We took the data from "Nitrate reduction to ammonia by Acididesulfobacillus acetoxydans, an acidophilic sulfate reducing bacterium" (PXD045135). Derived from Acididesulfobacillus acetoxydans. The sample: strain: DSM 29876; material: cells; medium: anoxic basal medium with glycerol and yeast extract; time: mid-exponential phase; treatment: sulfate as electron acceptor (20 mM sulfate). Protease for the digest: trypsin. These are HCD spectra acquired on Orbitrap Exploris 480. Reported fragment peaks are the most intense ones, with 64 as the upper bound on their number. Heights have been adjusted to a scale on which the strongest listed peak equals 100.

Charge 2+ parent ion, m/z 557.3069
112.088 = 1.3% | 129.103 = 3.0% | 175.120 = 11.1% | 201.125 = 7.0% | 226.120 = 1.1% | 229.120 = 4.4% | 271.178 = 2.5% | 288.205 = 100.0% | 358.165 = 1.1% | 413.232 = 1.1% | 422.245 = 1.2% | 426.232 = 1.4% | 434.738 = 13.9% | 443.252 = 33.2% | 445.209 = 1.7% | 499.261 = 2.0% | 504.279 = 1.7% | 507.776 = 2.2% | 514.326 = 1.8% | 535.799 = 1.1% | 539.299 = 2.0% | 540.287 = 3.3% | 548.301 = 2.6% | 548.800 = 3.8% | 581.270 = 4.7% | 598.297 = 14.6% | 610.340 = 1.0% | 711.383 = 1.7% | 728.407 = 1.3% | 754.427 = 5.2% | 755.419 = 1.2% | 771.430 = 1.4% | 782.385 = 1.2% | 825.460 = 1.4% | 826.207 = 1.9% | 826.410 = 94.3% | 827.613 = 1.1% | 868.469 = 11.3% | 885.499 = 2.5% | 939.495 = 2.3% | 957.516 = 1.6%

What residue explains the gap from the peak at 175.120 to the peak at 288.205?
The spacing of 113.085 matches leucine or isoleucine (L/I), whose residue mass is 113.084.

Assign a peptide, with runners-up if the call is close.
VEPQRTDLR
Chance of being right: 0.99

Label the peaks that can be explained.
175.120  y1
288.205  y2
504.279  y4
885.499  y7
443.252  y7++
507.776  y8++
229.120  b2
610.340  b5
711.383  b6
826.410  b7
939.495  b8
271.178  y2-NH3
868.469  y7-NH3
434.738  y7-NH3++
499.261  y8-NH3++
201.125  a2
548.301  precursor-H2O++
548.800  precursor-NH3++
226.120  internal PQ
598.297  internal PQRTD
112.088  imm(R-NH3)

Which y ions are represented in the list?
y1, y2, y4, y7 and y8.

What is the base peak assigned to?
For m/z 288.205, the assignment is y2: the last 2 residues (LR), charge 1+.